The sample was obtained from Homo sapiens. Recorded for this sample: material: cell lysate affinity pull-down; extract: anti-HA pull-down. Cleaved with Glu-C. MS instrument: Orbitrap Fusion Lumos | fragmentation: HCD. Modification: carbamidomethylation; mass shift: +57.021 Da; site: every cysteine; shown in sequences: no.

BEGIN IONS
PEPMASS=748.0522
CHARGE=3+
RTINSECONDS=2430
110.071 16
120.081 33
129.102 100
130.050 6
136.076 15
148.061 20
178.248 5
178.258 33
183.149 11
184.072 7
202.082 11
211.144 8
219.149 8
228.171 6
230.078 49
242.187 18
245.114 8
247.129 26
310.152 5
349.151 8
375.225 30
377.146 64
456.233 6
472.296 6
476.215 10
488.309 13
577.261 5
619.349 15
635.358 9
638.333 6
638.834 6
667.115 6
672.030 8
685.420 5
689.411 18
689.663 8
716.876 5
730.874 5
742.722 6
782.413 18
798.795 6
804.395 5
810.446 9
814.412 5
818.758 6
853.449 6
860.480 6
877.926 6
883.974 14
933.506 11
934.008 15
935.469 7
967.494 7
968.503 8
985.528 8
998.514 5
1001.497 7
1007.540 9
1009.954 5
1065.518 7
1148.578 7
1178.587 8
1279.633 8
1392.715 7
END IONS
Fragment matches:
120.081: immonium F
130.050: y1-H2O
136.076: immonium Y
148.061: y1
202.082: a2
228.171: KV internal
230.078: b2
242.187: LK internal
247.129: y2
349.151: a3
375.225: y3
377.146: b3
472.296: MIKV internal
476.215: b4
488.309: y4
577.261: b5
619.349: y5
638.333: b11++
638.834: b11++ isotope
730.874: b13++
782.413: y6
853.449: y7
877.926: b15++
883.974: y15++
933.506: y16++
934.008: y16++ isotope
967.494: y8
968.503: y8 isotope
998.514: b17++
Rank 1: NDFVTLKKDVDNAYMIKVE
Certainty: 0.99
Also possible: none found
Mods: none
Theoretical neutral mass: 2241.1351 Da
Precursor mass error: -0.2 ppm
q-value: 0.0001
Protein match: Keratin, type II cytoskeletal 2 epidermal (KRT2, P35908)
Neutral mass: 2241.135 Da
Order taken from the database: N1-D2, L6-D11